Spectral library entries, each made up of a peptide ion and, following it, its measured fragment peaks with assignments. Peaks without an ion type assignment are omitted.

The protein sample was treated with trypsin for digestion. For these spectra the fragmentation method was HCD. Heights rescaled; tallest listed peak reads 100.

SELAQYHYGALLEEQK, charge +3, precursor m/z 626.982
<peaks>
147.113=17.6 "y1"
157.133=9.8 "int LA-28"
185.129=10.3 "int LA"
189.087=99.0 "a2"
199.071=7.3 "b2-18"
200.102=12.2 "int AQ"
215.139=12.3 "int EL-28"
217.082=100.0 "b2"
230.113=6.3 "int EQ-28"
243.134=25.3 "int EL"
257.161=15.4 "y2-18"
258.107=3.3 "int EQ"
258.144=23.4 "y2-17"
273.133=10.6 "int YH-28"
275.171=14.7 "y2"
301.129=24.2 "int YH"
313.187=10.2 "int LAQ"
330.165=13.7 "b3"
386.203=17.4 "y3-18"
401.202=7.3 "b4"
404.213=11.0 "y3"
429.188=8.0 "int QYH"
500.226=10.8 "int AQYH"
515.245=3.6 "y4-18"
533.257=18.0 "y4"
594.304=20.6 "y10(2+)"
646.341=19.1 "y5"
675.839=7.5 "y11(2+)"
676.339=9.2 "y11(2+) iso1"
730.864=7.7 "y12-18(2+)"
731.354=17.4 "y12-17(2+)"
739.867=6.7 "y12(2+)"
759.423=8.1 "y6"
775.387=34.1 "y13(2+)"
811.372=3.5 "b7-18"
830.462=5.7 "y7"
831.929=35.1 "y14(2+)"
870.449=3.3 "y8-17"
887.486=43.8 "y8"
1050.547=42.5 "y9"
1187.604=20.7 "y10"
1350.678=11.7 "y11"
</peaks>
Confidence: 0.99

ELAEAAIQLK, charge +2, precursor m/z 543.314
<peaks>
147.113=28.2 "y1"
215.139=100.0 "a2"
225.123=12.6 "b2-18"
243.133=35.0 "b2"
256.167=4.6 "int AAI"
260.196=28.9 "y2"
272.124=21.2 "int AEA"
296.159=19.0 "b3-18"
313.188=10.0 "int AIQ"
314.169=7.0 "b3"
343.162=12.9 "int AEAA"
370.245=13.6 "y3-18"
371.229=17.9 "y3-17"
384.225=9.7 "int AAIQ"
388.256=24.5 "y3"
425.201=20.7 "b4-18"
426.271=3.3 "int AIQL"
443.211=16.4 "b4"
496.241=9.6 "b5-18"
501.339=24.4 "y4"
567.281=2.8 "b6-18"
572.375=42.0 "y5"
643.413=80.1 "y6"
754.442=19.2 "y7-18"
755.431=9.8 "y7-17"
772.453=46.6 "y7"
843.491=62.3 "y8"
</peaks>
Confidence: 0.99

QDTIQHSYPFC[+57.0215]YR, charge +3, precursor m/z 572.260
<peaks>
158.092=2.5 "y1-17"
175.119=15.5 "y1"
187.143=10.4 "int TI-28"
197.127=2.3 "int TI-18"
215.138=6.4 "int TI"
217.133=4.8 "int PF-28"
225.098=3.5 "int HS"
226.081=4.5 "b2-18"
244.092=4.0 "b2"
245.130=2.7 "int PF"
328.113=3.5 "b3-17"
353.168=12.1 "b6-18(2+)"
371.671=17.5 "y5(2+)"
396.684=13.3 "b7-18(2+)"
405.157=5.2 "int PFC[+57.0215]"
481.184=3.8 "y3-17"
498.210=26.4 "y3"
565.247=10.6 "y8(2+)"
568.274=15.1 "b5-18"
620.273=12.1 "y9-18(2+)"
645.279=34.8 "y4"
725.317=3.6 "y5-17"
742.333=100.0 "y5"
793.351=14.2 "b7-17"
905.387=22.3 "y6"
956.411=6.0 "b8-17"
992.434=33.7 "y7"
1129.477=3.8 "y8"
</peaks>
Confidence: 0.99

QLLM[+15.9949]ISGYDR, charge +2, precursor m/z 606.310
<peaks>
173.128=4.0 "int IS-28"
175.119=50.4 "y1"
201.123=3.5 "int IS"
214.155=49.0 "a2"
224.139=23.0 "b2-18"
225.123=3.3 "b2-17"
233.131=7.7 "int LM[+15.9949]-28"
242.150=23.4 "b2"
261.127=13.3 "int LM[+15.9949]"
273.120=3.8 "y2-17"
337.223=5.7 "b3-18"
338.206=43.9 "b3-17"
355.235=15.5 "b3"
485.245=22.5 "b4-17"
510.227=26.0 "y4"
597.256=100.0 "y5"
597.803=33.1 "p-17(2+)"
710.346=87.7 "y6"
793.381=60.7 "y7-64"
839.388=5.7 "y7-18"
857.377=29.2 "y7"
906.468=67.7 "y8-64"
970.462=40.2 "y8"
</peaks>
Confidence: 0.99

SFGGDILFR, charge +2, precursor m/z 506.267
<peaks>
158.092=2.1 "y1-17"
175.119=10.0 "y1"
177.102=2.1 "int FG-28"
205.096=1.1 "int FG"
207.113=100.0 "a2"
230.077=2.2 "int GGD"
235.107=10.3 "b2"
292.130=1.1 "b3"
305.160=5.8 "y2-17"
322.188=5.6 "y2"
343.162=6.7 "int GGDI"
418.245=2.7 "y3-17"
435.271=7.4 "y3"
548.355=24.6 "y4"
663.381=4.7 "y5"
720.403=11.9 "y6"
760.405=2.6 "y7-17"
777.424=93.3 "y7"
924.491=2.4 "y8"
</peaks>
Confidence: 0.99

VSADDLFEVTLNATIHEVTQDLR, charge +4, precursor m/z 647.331
<peaks>
159.112=9.1 "a2"
175.119=9.7 "y1"
183.113=6.1 "int VT-18"
187.071=5.1 "int AD"
187.107=22.6 "b2"
201.123=22.8 "int VT"
228.134=6.9 "int LN"
229.117=6.9 "int DL"
249.124=6.5 "int FE-28"
258.148=5.4 "b3"
269.124=7.3 "int NAT-18"
277.117=8.8 "int FE"
287.136=9.9 "int NAT"
288.203=100.0 "y2"
302.099=12.9 "int ADD"
470.189=9.3 "b5-18"
488.202=11.6 "b5"
499.256=46.5 "y8(2+)"
583.272=7.9 "b6-18"
601.285=22.0 "b6"
632.339=20.5 "y5"
641.840=7.0 "y11(2+)"
698.863=59.3 "y12(2+)"
720.357=6.4 "a7"
731.407=35.1 "y6"
748.353=8.2 "b7"
755.407=45.7 "y13(2+)"
805.929=52.3 "y14(2+)"
855.464=28.3 "y15(2+)"
860.454=61.3 "y7"
877.400=27.7 "b8"
997.506=96.6 "y8"
1110.574=31.0 "y9"
1282.669=11.1 "y11"
</peaks>
Confidence: 0.99